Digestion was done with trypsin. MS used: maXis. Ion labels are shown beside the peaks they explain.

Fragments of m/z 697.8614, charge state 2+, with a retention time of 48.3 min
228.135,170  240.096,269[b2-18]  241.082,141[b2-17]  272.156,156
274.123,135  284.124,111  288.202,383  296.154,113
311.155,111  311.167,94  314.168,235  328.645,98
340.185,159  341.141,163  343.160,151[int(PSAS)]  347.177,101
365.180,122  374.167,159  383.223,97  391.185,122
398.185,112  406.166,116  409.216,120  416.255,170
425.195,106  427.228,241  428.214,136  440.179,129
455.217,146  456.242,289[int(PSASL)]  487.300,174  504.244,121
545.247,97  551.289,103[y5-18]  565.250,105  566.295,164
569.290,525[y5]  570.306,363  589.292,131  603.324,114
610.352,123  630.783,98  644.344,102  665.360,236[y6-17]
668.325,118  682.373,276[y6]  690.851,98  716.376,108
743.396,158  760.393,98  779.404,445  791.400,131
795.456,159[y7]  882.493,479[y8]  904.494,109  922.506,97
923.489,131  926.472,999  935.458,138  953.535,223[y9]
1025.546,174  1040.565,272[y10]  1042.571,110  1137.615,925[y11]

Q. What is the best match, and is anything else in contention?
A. EQPSASLLSSFTK
Probability correct: 99%
Could also be: none

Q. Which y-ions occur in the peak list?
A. y5, y6, y7, y8, y9, y10 and y11.

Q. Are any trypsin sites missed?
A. The peptide contains none.